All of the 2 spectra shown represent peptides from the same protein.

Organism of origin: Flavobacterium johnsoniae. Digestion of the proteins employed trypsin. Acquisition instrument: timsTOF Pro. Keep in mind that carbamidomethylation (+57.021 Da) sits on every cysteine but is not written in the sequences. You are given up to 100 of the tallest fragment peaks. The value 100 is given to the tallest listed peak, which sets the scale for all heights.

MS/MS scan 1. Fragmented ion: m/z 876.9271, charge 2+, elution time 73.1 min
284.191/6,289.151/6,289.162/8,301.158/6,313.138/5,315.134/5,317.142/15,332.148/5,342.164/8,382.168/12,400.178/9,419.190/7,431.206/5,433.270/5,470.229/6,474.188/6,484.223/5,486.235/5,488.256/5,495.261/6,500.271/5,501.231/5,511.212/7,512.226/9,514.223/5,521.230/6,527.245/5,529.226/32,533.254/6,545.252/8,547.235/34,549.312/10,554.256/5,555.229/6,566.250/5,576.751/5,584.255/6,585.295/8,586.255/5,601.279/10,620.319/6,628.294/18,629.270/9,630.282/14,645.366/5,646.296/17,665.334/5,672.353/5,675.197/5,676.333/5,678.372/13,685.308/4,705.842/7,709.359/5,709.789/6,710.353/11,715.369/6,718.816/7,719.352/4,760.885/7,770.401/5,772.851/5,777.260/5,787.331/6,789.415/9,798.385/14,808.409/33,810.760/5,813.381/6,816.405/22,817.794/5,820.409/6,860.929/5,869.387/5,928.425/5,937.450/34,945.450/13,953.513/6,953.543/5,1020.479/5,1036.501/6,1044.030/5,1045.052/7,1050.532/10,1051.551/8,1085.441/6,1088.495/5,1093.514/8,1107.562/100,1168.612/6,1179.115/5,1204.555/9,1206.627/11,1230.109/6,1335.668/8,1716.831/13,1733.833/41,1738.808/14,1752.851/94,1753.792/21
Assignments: 289.16 [y2 +NR]; 549.31 [y4 +FL]; 808.41 [y6 +MQ]; 937.45 [y7 +E]; 1050.53 [y8 +L]; 1107.56 [y9 +G]; 1206.63 [y10 +V]; 1335.67 [y11 +E]; 317.14 [b3 +TNT]; 547.24 [b5 +TE]; 646.30 [b6 +V]; 816.41 [b8 +GL]; 945.45 [b9 +E]; 1204.56 [b11 +MQ]; 710.35 [y12-NH3²⁺]; 400.18 [b4-H2O]; 529.23 [b5-H2O]; 628.29 [b6-H2O]; 629.27 [b6-NH3]; 685.31 [b7-H2O]; 798.39 [b8-H2O]; 928.43 [b9-NH3]; 289.15 [a3]; 1752.85 [prec]
Possible peptides: {"TNTTEVGLEMQFLNR": "99%"}

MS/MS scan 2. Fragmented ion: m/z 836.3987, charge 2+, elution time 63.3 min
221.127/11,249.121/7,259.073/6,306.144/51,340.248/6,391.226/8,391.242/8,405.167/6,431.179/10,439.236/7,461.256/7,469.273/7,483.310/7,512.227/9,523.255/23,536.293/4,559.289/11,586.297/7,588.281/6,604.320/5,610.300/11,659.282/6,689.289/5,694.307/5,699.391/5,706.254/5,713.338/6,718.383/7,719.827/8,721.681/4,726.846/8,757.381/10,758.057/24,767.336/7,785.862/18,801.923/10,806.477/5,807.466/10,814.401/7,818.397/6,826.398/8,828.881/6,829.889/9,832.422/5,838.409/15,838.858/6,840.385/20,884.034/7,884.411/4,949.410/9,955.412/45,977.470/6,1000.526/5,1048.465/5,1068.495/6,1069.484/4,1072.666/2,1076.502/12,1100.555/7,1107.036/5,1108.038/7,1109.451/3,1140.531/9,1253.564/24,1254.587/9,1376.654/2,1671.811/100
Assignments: 523.26 [y4]; 610.30 [y5 +S]; 840.39 [y7 +ET]; 955.41 [y8 +D]; 1068.50 [y9 +L]; 1253.56 [y11 +NA]; 249.12 [b2 +TF]; 306.14 [b3 +G]; 604.32 [b6 +INA]; 832.42 [b8 +LD]; 694.31 [y6-NH3]; 586.30 [b6-H2O]; 699.39 [b7-H2O]; 814.40 [b8-H2O]; 221.13 [a2]
Possible peptides: {"TFGINALDETSGYQR": "99%"}

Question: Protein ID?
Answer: SusC-like TonB-dependent receptor (Fjoh_0403, A5FMY7).

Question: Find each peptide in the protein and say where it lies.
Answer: TFGINALDETSGYQR (542-556), TNTTEVGLEMQFLNR (742-756).

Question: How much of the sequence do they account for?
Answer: Together they cover 30 out of 1083 residues (3%).